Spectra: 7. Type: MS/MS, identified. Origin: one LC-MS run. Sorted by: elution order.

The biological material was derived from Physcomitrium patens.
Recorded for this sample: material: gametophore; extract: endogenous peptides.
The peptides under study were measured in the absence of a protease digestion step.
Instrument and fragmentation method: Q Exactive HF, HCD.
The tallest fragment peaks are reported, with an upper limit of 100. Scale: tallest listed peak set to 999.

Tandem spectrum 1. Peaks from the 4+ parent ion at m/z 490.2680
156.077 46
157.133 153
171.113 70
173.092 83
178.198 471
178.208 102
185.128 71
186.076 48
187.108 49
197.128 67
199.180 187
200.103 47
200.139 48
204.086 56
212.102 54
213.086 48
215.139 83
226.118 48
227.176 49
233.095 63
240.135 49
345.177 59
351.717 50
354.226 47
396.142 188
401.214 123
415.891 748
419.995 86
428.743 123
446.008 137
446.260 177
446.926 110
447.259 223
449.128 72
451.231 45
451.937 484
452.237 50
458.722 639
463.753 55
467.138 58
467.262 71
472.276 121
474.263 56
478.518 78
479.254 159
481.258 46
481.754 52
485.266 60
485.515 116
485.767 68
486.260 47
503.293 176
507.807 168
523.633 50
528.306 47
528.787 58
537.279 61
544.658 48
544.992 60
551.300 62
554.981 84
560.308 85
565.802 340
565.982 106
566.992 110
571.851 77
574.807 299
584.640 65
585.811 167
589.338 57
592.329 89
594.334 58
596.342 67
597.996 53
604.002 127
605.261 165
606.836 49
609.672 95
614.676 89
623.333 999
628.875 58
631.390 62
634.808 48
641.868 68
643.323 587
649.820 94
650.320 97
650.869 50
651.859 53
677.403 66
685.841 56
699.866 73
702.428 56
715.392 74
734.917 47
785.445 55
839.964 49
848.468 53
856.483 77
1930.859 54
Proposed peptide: MEKTDPNKAAAVAKLRQS, 90%
PTMs: none
Calculated monoisotopic mass: 1957.0415 Da
Precursor mass error: +0.7 ppm
Share of listed intensity explained: 14%
Protein match: Uncharacterized protein (LOC112286755, A0A2K1K4M2)
Taxon: Physcomitrium patens
Labelled peaks: {"a(2)": 233.095, "y(6)^2": 351.717, "y(13)^3": 451.937, "precursor-18^4": 485.767, "y(4)": 503.293, "y(10)^2": 507.807, "y(11)^2": 571.851, "b(5)": 605.261, "y(17)^3": 609.672, "y(12)^2": 628.875, "y(5)": 631.390, "y(13)^2": 677.403, "y(6)": 702.428, "y(14)^2": 734.917, "y(15)^2": 785.445}

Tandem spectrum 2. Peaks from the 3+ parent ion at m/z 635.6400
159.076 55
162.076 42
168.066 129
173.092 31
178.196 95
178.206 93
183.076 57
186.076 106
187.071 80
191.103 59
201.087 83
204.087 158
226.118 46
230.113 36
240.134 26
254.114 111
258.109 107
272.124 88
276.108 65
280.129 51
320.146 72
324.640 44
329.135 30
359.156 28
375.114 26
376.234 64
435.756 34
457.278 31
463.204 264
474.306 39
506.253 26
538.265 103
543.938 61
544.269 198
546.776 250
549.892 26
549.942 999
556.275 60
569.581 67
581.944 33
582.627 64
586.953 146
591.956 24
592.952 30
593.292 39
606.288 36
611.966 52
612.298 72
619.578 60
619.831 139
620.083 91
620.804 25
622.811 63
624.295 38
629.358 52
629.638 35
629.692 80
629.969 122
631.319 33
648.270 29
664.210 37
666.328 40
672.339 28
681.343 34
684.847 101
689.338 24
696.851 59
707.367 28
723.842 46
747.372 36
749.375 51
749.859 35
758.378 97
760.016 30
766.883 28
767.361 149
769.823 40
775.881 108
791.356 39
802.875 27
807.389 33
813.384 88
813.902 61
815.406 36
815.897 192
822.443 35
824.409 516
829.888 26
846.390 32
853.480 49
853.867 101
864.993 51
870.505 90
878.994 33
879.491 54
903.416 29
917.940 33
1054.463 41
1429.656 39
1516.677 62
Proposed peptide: AGEPGTGKDERNLGDKFN, 90%
PTMs: none
Calculated monoisotopic mass: 1903.9024 Da
Precursor mass error: -2.2 ppm
Share of listed intensity explained: 41%
Protein match: Uncharacterized protein (LOC112279575, A0A2K1KUE8)
Taxon: Physcomitrium patens
Labelled peaks: {"a(3)": 230.113, "b(3)": 258.109, "y(2)": 280.129, "b(10)-17^2": 463.204, "y(9)-17^2": 538.265, "y(9)^2": 546.776, "y(15)^3": 549.942, "internal-PGTGKD": 556.275, "y(16)^3": 592.952, "y(16)^3 isotope": 593.292, "y(17)^3": 611.966, "y(17)^3 isotope": 612.298, "precursor-18^3": 629.638, "precursor-17^3": 629.969, "y(12)^2": 696.851, "y(13)^2": 747.372, "y(14)-18^2": 766.883, "y(14)^2": 775.881, "y(15)-18^2": 815.406, "y(15)-17^2": 815.897, "y(15)^2": 824.409}

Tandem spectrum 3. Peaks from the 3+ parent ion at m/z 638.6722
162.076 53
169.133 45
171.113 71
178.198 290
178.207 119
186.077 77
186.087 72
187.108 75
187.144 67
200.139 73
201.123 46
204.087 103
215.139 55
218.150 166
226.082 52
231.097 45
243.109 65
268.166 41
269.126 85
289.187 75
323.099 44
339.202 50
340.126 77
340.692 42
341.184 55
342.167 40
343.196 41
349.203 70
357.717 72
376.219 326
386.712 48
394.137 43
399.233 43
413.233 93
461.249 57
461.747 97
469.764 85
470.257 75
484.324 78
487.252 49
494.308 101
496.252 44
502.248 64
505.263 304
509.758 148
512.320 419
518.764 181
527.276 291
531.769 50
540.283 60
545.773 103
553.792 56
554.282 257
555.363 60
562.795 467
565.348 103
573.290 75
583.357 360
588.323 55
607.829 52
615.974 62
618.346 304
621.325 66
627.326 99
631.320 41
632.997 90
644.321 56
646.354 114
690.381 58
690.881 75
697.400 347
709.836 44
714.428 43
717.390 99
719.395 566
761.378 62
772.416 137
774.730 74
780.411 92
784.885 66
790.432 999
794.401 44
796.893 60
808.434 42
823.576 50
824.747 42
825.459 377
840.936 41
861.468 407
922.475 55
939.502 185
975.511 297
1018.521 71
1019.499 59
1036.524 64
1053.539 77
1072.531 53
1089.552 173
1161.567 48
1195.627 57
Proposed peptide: ERILANQNNAATLESAKA, 99%
PTMs: none
Calculated monoisotopic mass: 1912.9967 Da
Precursor mass error: -1.0 ppm
Share of listed intensity explained: 69%
Protein match: Phosphoribulokinase (LOC112274401, A0A2K1IRY3)
Taxon: Physcomitrium patens
Labelled peaks: {"internal-AN": 186.087, "internal-TL-28": 187.144, "y(2)-18": 200.139, "y(2)-17": 201.123, "internal-TL": 215.139, "y(2)": 218.150, "internal-NQ": 243.109, "b(2)-17": 269.126, "y(3)": 289.187, "b(6)-17^2": 340.692, "b(6)^2": 349.203, "y(4)": 376.219, "y(8)-18^2": 386.712, "b(3)": 399.233, "b(7)^2": 413.233, "b(8)-18^2": 461.249, "b(8)^2": 470.257, "a(4)": 484.324, "y(5)-18": 487.252, "b(4)-18": 494.308, "y(5)": 505.263, "b(4)": 512.320, "b(9)-17^2": 518.764, "b(9)^2": 527.276, "b(10)-18^2": 553.792, "b(10)-17^2": 554.282, "a(5)": 555.363, "b(10)^2": 562.795, "b(5)-18": 565.348, "b(5)": 583.357, "y(6)": 618.346, "precursor-17^3": 632.997, "b(6)": 697.400, "y(7)": 719.395, "y(8)-18": 772.416, "y(8)": 790.432, "b(7)-17": 808.434, "b(7)": 825.459, "y(9)": 861.468, "b(8)-17": 922.475, "b(8)": 939.502, "y(10)": 975.511, "b(9)-17": 1036.524, "b(9)": 1053.539, "y(11)-17": 1072.531, "y(11)": 1089.552, "b(11)": 1195.627}

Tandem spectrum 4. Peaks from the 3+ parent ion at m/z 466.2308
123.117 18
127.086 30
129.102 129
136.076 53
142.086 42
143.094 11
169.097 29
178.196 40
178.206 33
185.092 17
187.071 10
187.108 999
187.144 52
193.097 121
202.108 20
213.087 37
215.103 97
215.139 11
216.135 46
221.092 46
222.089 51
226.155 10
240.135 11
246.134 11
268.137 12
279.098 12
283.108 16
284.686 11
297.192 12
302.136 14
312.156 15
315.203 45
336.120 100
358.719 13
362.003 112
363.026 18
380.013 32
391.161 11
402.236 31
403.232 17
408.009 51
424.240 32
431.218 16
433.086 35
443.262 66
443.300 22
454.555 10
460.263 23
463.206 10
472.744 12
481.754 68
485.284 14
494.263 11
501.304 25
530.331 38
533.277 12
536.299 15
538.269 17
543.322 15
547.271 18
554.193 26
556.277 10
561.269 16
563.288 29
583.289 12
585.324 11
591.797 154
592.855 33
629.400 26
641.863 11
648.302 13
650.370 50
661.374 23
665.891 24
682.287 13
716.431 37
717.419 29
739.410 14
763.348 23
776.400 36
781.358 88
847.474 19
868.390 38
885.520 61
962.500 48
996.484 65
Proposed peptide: DVGYDMSKVSKPA, 99%
PTMs: none
Calculated monoisotopic mass: 1395.6704 Da
Precursor mass error: +0.1 ppm
Share of listed intensity explained: 55%
Protein match: Uncharacterized protein (PHYPA_012035, A9U2E8)
Taxon: Physcomitrium patens
Labelled peaks: {"immonium Y": 136.076, "y(2)-18": 169.097, "y(2)": 187.108, "internal-GY-28": 193.097, "b(2)": 215.103, "internal-SK": 216.135, "internal-GY": 221.092, "internal-KP": 226.155, "internal-YD": 279.098, "y(3)-18": 297.192, "y(3)": 315.203, "internal-GYD": 336.120, "y(7)^2": 358.719, "y(4)": 402.236, "y(8)^2": 424.240, "internal-KVSK": 443.300, "y(9)-18^2": 472.744, "y(9)^2": 481.754, "y(5)": 501.304, "y(10)^2": 563.288, "y(11)^2": 591.797, "y(6)": 629.400, "y(7)": 716.431, "y(8)": 847.474, "y(9)": 962.500}

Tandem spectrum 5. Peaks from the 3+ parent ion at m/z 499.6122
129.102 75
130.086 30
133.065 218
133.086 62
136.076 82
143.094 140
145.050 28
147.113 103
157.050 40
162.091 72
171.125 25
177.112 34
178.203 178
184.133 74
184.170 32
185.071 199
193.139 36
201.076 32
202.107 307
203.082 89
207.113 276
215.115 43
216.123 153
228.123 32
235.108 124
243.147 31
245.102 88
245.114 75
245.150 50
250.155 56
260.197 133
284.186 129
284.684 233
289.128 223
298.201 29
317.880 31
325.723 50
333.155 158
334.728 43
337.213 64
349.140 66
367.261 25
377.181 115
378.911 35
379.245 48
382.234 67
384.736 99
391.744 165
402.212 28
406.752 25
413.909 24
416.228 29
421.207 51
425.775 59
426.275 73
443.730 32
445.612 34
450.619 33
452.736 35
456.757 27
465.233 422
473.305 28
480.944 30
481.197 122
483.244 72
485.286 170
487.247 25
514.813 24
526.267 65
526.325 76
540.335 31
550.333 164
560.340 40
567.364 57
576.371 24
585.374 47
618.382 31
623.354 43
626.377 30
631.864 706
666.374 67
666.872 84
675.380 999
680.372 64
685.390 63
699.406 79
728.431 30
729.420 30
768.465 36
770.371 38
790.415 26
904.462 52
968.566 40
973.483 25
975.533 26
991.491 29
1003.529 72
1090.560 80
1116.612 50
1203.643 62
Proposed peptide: FSYARALQNSVLK, 99%
PTMs: none
Calculated monoisotopic mass: 1495.8147 Da
Precursor mass error: +0.0 ppm
Share of listed intensity explained: 33%
Labelled peaks: {"y(1)-18": 129.102, "y(1)-17": 130.086, "immonium Y": 136.076, "y(1)": 147.113, "a(2)": 207.113, "b(2)": 235.108, "y(2)": 260.197, "y(9)^2": 514.813, "b(9)^2": 526.267, "y(10)^2": 550.333, "y(5)": 560.340, "y(11)-17^2": 623.354, "y(11)^2": 631.864, "y(12)-18^2": 666.374, "y(12)-17^2": 666.872, "y(12)^2": 675.380}

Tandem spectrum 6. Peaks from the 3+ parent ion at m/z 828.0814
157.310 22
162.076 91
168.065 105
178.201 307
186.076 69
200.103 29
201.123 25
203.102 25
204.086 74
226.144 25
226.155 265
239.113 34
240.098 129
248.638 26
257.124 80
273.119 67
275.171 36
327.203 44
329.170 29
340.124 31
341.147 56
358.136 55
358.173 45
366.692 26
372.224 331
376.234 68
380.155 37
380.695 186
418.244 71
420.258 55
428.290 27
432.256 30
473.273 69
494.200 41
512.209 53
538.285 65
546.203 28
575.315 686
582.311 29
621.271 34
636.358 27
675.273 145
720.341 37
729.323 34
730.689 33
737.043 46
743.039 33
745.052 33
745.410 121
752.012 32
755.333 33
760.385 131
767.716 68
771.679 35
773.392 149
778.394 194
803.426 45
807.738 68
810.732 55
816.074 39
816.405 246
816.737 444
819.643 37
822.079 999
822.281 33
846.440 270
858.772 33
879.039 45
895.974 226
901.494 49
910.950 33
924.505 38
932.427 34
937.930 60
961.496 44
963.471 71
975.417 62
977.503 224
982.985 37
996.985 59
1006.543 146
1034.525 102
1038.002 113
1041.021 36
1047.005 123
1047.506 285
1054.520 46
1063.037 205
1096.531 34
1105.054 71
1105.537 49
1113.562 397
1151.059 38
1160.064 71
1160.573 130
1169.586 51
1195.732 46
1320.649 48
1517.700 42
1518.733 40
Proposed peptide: QQTGNYVSDAFNRAKETVTPKQ, 99%
PTMs: none
Calculated monoisotopic mass: 2481.2248 Da
Precursor mass error: -1.0 ppm
Share of listed intensity explained: 47%
Protein match: Uncharacterized protein (LOC112289950, A9SU25)
Taxon: Physcomitrium patens
Labelled peaks: {"internal-TV": 201.123, "internal-PK": 226.155, "b(2)-18": 239.113, "b(2)-17": 240.098, "b(2)": 257.124, "internal-TGN": 273.119, "y(2)": 275.171, "internal-TPK": 327.203, "b(3)-17": 341.147, "b(3)": 358.173, "y(3)": 372.224, "y(4)": 473.273, "b(5)-17": 512.209, "y(11)^2": 636.358, "b(6)-17": 675.273, "y(13)^2": 745.410, "precursor-18^3": 822.079, "y(15)^2": 846.440, "y(16)^2": 895.974, "b(9)-18": 975.417, "y(17)^2": 977.503, "y(18)^2": 1034.525, "b(19)-18^2": 1047.005, "b(19)-17^2": 1047.506, "y(19)-17^2": 1054.520, "y(19)^2": 1063.037, "y(20)-17^2": 1105.054, "y(20)^2": 1113.562, "b(21)-17^2": 1160.064, "b(21)-17^2 isotope": 1160.573}

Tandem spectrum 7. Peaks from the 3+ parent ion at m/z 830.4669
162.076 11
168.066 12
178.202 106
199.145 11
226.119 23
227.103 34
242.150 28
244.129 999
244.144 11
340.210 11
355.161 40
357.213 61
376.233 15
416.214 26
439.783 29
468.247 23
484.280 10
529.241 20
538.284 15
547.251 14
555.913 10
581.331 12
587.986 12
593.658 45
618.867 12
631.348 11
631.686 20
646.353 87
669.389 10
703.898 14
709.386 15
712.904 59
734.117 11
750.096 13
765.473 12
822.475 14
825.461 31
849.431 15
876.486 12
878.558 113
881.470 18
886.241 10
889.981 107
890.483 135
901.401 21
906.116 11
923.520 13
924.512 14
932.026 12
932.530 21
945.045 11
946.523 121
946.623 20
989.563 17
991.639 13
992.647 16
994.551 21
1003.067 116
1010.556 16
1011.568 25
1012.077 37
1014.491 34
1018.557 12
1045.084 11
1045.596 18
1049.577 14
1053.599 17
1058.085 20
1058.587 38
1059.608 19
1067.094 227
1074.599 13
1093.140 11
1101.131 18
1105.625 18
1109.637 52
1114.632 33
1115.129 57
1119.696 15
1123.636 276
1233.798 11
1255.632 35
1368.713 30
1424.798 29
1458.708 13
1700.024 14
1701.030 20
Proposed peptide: LPRKLNGVPGGFSTPQEILQLPQ, 90%
PTMs: none
Calculated monoisotopic mass: 2488.3802 Da
Precursor mass error: -0.5 ppm
Share of listed intensity explained: 71%
Protein match: Uncharacterized protein (PHYPA_011279, A0A2K1K6H3)
Taxon: Physcomitrium patens
Labelled peaks: {"y(2)-18": 226.119, "y(2)-17": 227.103, "internal-LQ": 242.150, "y(2)": 244.129, "internal-PQE": 355.161, "y(3)": 357.213, "b(8)^2": 439.783, "y(4)-17": 468.247, "internal-QEIL": 484.280, "internal-PGGFST": 547.251, "y(5)-17": 581.331, "b(12)^2": 618.867, "b(14)-18^2": 703.898, "internal-PQEILQ": 709.386, "b(14)^2": 712.904, "y(7)-18": 822.475, "b(16)^2": 825.461, "b(8)": 878.558, "b(17)-17^2": 881.470, "b(17)^2": 889.981, "b(17)^2 isotope": 890.483, "b(18)^2": 946.523, "b(19)-17^2": 994.551, "b(19)^2": 1003.067, "b(20)-18^2": 1058.085, "b(20)-17^2": 1058.587, "b(20)^2": 1067.094, "b(21)-18^2": 1114.632, "b(21)-17^2": 1115.129, "b(21)^2": 1123.636, "b(14)": 1424.798}